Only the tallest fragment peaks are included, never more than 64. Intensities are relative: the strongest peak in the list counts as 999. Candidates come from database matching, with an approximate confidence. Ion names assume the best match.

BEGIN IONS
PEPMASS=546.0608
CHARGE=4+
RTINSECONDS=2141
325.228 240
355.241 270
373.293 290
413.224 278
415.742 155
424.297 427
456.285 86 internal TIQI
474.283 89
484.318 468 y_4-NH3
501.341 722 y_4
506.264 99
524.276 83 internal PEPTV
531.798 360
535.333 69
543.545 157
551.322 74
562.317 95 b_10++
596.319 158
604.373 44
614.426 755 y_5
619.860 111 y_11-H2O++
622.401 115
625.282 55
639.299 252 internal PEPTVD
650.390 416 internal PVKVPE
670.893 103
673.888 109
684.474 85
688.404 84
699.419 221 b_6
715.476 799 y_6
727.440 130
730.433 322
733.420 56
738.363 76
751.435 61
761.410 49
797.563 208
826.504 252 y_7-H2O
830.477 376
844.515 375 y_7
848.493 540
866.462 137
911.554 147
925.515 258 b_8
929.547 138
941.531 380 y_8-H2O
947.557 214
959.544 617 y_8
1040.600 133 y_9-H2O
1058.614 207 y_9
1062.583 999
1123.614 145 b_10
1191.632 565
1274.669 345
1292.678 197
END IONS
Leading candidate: FQPVKVPEPTVDETIQILK - probable, 90%
Molecular formula: C101H165N23O30
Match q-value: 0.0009
Source protein: Chaperone protein ClpC1, chloroplastic (CLPC1, Q9FI56)
Species: Arabidopsis thaliana
Residues the ladder does not order: F1-V6, P7-E8, P9-T10, Q16-K19

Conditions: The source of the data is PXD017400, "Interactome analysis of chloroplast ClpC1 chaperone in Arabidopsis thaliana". organism=Arabidopsis thaliana. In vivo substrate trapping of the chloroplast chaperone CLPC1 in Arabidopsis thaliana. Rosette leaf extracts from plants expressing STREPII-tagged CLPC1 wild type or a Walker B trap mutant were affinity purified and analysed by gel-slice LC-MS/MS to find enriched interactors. Sample details: material: rosette leaf, StrepTactin affinity eluate. The digestion used trypsin. The measurements were made on Q Exactive.